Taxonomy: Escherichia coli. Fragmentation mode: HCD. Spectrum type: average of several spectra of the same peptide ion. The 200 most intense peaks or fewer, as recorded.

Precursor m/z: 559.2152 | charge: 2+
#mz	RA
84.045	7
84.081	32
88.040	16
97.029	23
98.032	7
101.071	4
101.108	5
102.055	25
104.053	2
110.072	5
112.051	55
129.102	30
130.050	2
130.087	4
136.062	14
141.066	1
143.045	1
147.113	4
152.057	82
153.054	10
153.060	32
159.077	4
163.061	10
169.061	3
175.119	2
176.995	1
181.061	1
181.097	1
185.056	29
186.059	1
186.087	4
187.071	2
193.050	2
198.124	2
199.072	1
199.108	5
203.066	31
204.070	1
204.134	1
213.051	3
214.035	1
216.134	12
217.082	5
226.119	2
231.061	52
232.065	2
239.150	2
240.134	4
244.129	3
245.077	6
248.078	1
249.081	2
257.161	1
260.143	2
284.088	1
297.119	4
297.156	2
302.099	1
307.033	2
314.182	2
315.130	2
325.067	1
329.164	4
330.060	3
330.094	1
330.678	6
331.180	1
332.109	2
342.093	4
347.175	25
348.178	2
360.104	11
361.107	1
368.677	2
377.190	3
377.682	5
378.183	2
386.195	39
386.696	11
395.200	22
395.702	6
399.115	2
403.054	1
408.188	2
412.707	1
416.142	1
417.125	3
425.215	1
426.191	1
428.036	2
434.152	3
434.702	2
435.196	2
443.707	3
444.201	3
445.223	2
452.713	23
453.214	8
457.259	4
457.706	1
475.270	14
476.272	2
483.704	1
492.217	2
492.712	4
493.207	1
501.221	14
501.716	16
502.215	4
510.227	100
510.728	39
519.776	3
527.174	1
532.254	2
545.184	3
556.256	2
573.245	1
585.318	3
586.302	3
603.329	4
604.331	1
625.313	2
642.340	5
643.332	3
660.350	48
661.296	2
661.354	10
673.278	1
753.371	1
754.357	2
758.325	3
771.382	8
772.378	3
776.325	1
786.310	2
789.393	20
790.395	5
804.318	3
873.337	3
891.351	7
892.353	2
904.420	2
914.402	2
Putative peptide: DDEGQKMS(ph)K
Reliability: 0.99
Calculated monoisotopic mass: 1116.4159 Da
Bonds covered: 7 of 8
Protein's organism: Escherichia coli
Order taken from the database: none
Peak assignments: 84.05 is immonium E-H2O | 84.08 is immonium K-NH3 | 88.04 is a1 | 101.07 is immonium Q | 101.11 is immonium K | 102.06 is immonium E | 104.05 is immonium M | 129.10 is y1-H2O | 130.09 is y1-NH3 | 147.11 is y1 | 159.08 is int(EG-CO) | 169.06 is int(EG-H2O) | 186.09 is int(GQ) | 187.07 is int(EG) | 203.07 is a2 | 204.07 is a2 isotope | 213.05 is b2-H2O | 216.13 is y2-H3PO4 | 217.08 is int(DE-CO) | 231.06 is b2 | 232.07 is b2 isotope | 245.08 is int(DE) | 257.16 is int(QK) | 260.14 is int(KM) | 284.09 is int(DEG-H2O) | 297.12 is int(EGQ-H2O) | 302.10 is int(DEG) | 314.18 is int(GQK) | 315.13 is int(EGQ) | 330.68 is y6-H3PO4²⁺ | 331.18 is y6-H3PO4²⁺ isotope | 332.11 is a3 | 342.09 is b3-H2O | 347.18 is y3-H3PO4 | 348.18 is y3-H3PO4 isotope | 360.10 is b3 | 361.11 is b3 isotope | 395.20 is y7-H3PO4²⁺ | 395.70 is y7-H3PO4²⁺ isotope | 399.12 is b4-H2O | 417.13 is b4 | 445.22 is int(GQKM) | 452.71 is y8-H3PO4²⁺ | 453.21 is y8-H3PO4²⁺ isotope | 475.27 is y4-H3PO4 | 476.27 is y4-H3PO4 isotope | 510.23 is p-H3PO4²⁺ | 510.73 is p-H3PO4²⁺ isotope | 527.17 is b5-H2O | 545.18 is b5 | 573.25 is y4 | 603.33 is y5-H3PO4 | 604.33 is y5-H3PO4 isotope | 660.35 is y6-H3PO4 | 661.35 is y6-H3PO4 isotope | 673.28 is b6 | 758.33 is y6 | 776.33 is a7 | 786.31 is b7-H2O | 789.39 is y7-H3PO4 | 790.40 is y7-H3PO4 isotope | 804.32 is b7 | 873.34 is b8-H3PO4 | 904.42 is y8-H3PO4